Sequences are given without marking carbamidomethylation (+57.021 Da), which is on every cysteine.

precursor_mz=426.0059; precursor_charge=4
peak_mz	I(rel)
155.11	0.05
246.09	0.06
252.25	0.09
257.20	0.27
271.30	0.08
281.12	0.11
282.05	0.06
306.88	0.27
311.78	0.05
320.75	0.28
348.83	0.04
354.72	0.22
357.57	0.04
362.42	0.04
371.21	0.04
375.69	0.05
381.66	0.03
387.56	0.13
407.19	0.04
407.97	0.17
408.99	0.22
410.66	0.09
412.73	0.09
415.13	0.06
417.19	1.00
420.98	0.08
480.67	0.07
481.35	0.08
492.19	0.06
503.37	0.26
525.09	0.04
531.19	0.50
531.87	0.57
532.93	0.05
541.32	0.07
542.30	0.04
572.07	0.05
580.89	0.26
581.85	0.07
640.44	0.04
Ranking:
1. GLRTIVTTLQDSIRK (good)
Matched intensity: 33% | Measured neutral mass: 1699.994 Da
Peaks accounted for:
252.25 y_4++
271.30 b_5++
320.75 b_6++
354.72 y_9+++
371.21 b_7++
412.73 b_8-H2O++
503.37 y_4
531.19 y_9++
541.32 b_5
580.89 y_10++
640.44 b_6

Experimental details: For digestion, trypsin was used. How were the ions fragmented? By CID. MS2 resolution: low (0.5 m/z tolerance).